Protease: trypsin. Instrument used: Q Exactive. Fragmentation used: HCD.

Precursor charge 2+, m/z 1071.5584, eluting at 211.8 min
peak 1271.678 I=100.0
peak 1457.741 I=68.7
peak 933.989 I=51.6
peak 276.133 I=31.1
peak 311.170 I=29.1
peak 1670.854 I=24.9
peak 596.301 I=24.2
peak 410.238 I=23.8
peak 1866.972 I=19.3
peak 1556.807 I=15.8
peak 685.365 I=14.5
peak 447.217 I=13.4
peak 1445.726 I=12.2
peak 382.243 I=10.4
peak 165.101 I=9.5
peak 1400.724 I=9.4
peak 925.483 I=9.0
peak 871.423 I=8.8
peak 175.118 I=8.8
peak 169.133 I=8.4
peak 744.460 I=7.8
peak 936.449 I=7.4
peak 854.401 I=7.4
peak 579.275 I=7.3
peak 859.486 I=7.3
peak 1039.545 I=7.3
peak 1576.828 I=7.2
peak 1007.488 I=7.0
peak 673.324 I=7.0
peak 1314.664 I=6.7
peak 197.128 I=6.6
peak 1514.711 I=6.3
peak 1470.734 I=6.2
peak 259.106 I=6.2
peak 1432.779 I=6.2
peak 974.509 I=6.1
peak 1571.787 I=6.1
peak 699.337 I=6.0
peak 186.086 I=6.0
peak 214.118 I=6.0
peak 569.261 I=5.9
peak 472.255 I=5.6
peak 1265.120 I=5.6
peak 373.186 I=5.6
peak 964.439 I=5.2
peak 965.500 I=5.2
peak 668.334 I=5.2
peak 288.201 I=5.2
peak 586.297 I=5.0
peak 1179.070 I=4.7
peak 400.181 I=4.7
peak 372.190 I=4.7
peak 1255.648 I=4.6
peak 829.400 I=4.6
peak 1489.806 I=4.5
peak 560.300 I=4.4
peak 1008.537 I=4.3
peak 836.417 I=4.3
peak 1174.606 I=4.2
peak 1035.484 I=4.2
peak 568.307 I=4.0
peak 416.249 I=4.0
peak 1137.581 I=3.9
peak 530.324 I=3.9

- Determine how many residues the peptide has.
  19 amino acid residues.

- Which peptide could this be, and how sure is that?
  FQPVNVGEPSIDDTIEILR - very strong

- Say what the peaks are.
  y1+ +R 175.118
y2+ +L 288.201
y4+ +EI 530.324
y6+ +TI 744.460
y7+ +D 859.486
y8+ +D 974.509
y11+ +PSI 1271.678
y12+ +E 1400.724
y13+ +G 1457.741
y14+ +V 1556.807
y15+ +N 1670.854
y17+ +PV 1866.972
y17++ 933.989
b2+ +FQ 276.133
b3+ +P 373.186
b4+ +V 472.255
b5+ +N 586.297
b6+ +V 685.365
b8+ +GE 871.423
y17-NH3++ 925.483
b2-NH3+ 259.106
b6-NH3+ 668.334
b8-NH3+ 854.401
internal PV-CO 169.133
internal PV 197.128
internal VN 214.118
internal PVN 311.170
internal NVGE 400.181
internal PVNV 410.238
internal PVNVGE 596.301

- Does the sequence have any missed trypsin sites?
  Count: 0.

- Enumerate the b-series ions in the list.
  b2, b3, b4, b5, b6 and b8.